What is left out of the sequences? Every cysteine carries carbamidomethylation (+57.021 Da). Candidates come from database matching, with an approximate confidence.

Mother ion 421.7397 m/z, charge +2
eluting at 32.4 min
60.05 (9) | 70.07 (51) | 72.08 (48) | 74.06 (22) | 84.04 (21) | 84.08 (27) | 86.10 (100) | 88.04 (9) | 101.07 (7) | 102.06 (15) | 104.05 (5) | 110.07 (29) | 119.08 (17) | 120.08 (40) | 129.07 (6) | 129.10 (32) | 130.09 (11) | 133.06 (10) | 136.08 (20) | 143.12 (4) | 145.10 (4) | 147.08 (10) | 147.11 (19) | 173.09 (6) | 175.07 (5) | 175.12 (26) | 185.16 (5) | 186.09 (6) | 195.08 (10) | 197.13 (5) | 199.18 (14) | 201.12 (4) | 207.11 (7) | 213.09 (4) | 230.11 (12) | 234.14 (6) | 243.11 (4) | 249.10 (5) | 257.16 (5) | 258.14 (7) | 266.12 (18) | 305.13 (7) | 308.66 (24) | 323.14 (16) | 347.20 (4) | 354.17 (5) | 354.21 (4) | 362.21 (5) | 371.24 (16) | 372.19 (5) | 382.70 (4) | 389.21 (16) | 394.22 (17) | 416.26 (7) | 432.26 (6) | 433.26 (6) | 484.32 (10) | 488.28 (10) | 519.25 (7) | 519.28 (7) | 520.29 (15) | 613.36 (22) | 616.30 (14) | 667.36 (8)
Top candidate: TQELPVR
Confidence in the match: good, 90%
Mods: none
Theoretical neutral mass: 841.4658 Da
Backbone bonds with an ion: 4 of 6
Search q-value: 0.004
Organism: Mus musculus
Residues whose order the peaks leave open: T1-Q2, P5-V6
Marked peaks:
ion	m/z
y1	175.12
y3	371.24
y4	484.32
y5	613.36
b2	230.11
y2-NH3	257.16
y3-NH3	354.21
y6-H2O++	362.21
b2-NH3	213.09
a1	74.06
P immonium	70.07
V immonium	72.08
E-H2O immonium	84.04
L/I immonium	86.10
Q immonium	101.07
E immonium	102.06

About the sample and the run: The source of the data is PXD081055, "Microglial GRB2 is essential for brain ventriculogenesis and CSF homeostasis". The sample under study is from Mus musculus. Conditions of this sample: material: whole brain; genotype: wild type (Grb2 fl/fl control). The proteins underwent trypsin digestion. The fragmentation method was HCD, and the measurements were made on Q Exactive Plus.